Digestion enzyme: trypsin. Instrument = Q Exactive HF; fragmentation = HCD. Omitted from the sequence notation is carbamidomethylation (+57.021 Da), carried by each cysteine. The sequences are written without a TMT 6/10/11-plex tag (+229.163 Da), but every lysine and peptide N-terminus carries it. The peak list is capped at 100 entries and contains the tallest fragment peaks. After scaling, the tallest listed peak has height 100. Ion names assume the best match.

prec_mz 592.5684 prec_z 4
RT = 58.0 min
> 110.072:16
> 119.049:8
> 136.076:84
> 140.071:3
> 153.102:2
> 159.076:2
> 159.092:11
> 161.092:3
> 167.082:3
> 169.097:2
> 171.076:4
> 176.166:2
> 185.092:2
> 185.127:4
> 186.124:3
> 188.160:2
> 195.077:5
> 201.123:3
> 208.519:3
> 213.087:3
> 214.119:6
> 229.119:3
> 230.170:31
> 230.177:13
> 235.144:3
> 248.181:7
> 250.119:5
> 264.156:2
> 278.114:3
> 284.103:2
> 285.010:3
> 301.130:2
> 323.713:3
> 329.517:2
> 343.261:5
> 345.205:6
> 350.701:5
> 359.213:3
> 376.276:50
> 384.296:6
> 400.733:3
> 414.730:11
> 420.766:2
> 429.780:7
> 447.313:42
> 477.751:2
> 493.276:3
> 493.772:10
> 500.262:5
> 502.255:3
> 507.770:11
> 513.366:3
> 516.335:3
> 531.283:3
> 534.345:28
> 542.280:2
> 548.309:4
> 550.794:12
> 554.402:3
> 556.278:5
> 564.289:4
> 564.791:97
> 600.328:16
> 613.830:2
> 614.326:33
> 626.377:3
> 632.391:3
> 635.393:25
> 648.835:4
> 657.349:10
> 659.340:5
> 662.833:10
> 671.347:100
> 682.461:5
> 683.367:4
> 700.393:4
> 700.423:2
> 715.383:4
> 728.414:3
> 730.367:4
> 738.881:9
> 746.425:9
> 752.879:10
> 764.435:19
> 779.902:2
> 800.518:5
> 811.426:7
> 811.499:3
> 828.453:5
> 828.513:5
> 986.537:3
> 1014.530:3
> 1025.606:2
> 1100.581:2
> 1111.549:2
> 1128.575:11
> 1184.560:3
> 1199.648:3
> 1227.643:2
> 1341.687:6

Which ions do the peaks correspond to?
376.276: y1, 447.313: y2, 534.345: y3, 635.393: y4, 764.435: y5, 700.393: b4, 350.701: b4^2, 828.453: b5, 414.730: b5^2, 1014.530: b6, 507.770: b6^2, 1128.575: b7, 564.791: b7^2, 1227.643: b8, 614.326: b8^2, 1341.687: b9, 671.347: b9^2, 752.879: b10^2, 516.335: y3-H2O, 746.425: y5-H2O, 683.367: b4-NH3, 811.426: b5-NH3, 1111.549: b7-NH3, 556.278: b7-NH3^2, 662.833: b9-NH3^2, 986.537: a6, 1100.581: a7, 1199.648: a8, 159.076: internal SA, 186.124: internal NV-CO, 201.123: internal VE-CO, 214.119: internal NV, 229.119: internal VE, 250.119: internal NY-CO, 278.114: internal NY, 301.130: internal WN, 136.076: imm. Y, 159.092: imm. W, 230.170: intact tag

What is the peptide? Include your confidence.
NRAEQWNVNYVETSAK
Estimated probability: 0.99

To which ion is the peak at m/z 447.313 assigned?
The peak at m/z 447.313 comes from y2, that is, the last 2 residues (AK), charge 1+.

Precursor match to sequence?
m/z (calc) = 592.5669; error = +2.5 ppm.

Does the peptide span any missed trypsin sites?
It contains 1, located after R2.